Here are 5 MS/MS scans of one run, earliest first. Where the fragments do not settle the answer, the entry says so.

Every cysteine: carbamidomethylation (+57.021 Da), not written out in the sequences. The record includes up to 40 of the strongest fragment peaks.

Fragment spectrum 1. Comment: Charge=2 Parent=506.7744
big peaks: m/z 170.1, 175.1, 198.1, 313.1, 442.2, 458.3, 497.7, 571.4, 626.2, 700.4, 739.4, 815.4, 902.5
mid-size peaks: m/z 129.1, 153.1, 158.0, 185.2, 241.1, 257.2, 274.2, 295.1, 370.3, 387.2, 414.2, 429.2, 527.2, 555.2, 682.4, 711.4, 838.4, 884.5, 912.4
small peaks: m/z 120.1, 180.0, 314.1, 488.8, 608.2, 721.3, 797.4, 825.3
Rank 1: no peptide assigned

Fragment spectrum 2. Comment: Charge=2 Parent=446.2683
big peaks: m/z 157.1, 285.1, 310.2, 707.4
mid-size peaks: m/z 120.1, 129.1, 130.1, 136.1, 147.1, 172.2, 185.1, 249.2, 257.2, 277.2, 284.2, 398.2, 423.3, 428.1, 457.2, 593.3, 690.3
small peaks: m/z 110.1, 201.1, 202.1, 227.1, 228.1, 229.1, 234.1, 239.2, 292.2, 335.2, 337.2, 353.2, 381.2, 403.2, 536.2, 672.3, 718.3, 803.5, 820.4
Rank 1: ALNGLLYK [confident, 99%]
Formula: C42H70N10O11
Matched peaks:
- 129.1: y1-H2O
- 136.1: imm Y
- 147.1: y1
- 157.1: a2
- 185.1: b2
- 292.2: y2-H2O
- 310.2: y2
- 423.3: y3
- 536.2: y4
- 593.3: y5
- 690.3: y6-NH3
- 707.4: y6
- 803.5: y7-NH3
- 820.4: y7

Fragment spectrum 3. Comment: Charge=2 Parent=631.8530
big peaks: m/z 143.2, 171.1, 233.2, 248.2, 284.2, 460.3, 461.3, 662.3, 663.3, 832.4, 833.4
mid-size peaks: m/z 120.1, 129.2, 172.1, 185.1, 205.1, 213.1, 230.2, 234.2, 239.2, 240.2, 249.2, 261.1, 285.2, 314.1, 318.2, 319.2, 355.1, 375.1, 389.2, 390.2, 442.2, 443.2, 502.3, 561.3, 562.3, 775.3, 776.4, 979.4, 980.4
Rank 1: no peptide assigned

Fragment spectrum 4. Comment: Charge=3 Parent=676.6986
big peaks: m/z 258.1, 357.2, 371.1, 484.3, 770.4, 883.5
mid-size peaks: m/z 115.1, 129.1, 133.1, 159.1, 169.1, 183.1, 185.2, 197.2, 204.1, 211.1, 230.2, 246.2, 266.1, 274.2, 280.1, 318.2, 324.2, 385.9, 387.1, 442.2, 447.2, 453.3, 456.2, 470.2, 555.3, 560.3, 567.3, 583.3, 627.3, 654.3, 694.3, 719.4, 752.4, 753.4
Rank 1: not identified

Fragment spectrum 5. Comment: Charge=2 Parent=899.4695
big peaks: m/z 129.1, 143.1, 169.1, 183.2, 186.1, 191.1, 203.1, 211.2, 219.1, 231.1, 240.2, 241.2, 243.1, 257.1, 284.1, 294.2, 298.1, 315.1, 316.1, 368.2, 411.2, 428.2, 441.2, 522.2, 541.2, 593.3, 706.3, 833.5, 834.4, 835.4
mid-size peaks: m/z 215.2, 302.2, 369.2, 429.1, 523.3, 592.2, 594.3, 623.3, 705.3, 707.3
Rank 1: not identified

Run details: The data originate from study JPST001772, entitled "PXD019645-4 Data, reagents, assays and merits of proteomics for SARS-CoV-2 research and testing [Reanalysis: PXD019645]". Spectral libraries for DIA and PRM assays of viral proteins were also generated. Digestion enzyme: trypsin. Instrument used: Orbitrap Fusion Lumos. MS2 resolution: low (0.5 m/z tolerance).